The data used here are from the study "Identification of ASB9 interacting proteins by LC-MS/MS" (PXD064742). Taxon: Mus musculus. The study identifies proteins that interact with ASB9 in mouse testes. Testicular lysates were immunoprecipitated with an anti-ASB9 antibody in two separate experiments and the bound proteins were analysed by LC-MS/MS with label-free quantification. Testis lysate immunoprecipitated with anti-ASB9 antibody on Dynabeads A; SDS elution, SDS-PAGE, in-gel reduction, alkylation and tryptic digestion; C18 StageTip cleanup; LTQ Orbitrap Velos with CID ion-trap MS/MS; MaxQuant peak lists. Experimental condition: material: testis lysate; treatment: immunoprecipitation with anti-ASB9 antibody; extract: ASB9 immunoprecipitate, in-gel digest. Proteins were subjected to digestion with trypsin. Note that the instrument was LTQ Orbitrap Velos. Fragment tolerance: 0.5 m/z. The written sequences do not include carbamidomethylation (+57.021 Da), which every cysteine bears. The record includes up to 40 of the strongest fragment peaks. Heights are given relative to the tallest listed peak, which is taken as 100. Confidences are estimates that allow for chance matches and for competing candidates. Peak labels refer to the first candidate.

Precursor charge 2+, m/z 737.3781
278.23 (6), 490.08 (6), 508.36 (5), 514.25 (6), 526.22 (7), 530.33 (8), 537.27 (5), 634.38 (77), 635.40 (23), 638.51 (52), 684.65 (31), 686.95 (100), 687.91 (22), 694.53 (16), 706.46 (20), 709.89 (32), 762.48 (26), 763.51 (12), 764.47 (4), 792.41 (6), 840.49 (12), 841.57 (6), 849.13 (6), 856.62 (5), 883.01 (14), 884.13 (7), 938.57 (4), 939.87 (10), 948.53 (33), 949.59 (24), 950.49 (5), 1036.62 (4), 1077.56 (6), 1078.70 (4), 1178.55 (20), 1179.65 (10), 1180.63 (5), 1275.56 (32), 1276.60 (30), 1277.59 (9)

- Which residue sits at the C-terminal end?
  Arginine [R].

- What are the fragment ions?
  537.27: y4
634.38: y5
762.48: y6
948.53: y7
1077.56: y8
1178.55: y9
1275.56: y10
638.51: y10++
686.95: y11++
526.22: b5
840.49: b7
530.33: y8-H2O++
278.23: b3-H2O
508.36: b5-H2O
635.40: y5 isotope
763.51: y6 isotope
841.57: b7 isotope
949.59: y7 isotope
1078.70: y8 isotope
1179.65: y9 isotope
1276.60: y10 isotope

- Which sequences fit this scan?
  1. TPPTEWKPYAQR	very high

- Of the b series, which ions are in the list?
  b5 and b7.

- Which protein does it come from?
  Cytosolic 5'-nucleotidase 1B (Nt5c1b, Q91YE9), residues 196 to 207.

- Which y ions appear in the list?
  y4, y5, y6, y7, y8, y9, y10 and y11.

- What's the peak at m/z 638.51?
  m/z 638.51 = y10++; the last 10 residues (PTEWKPYAQR), charge 2+.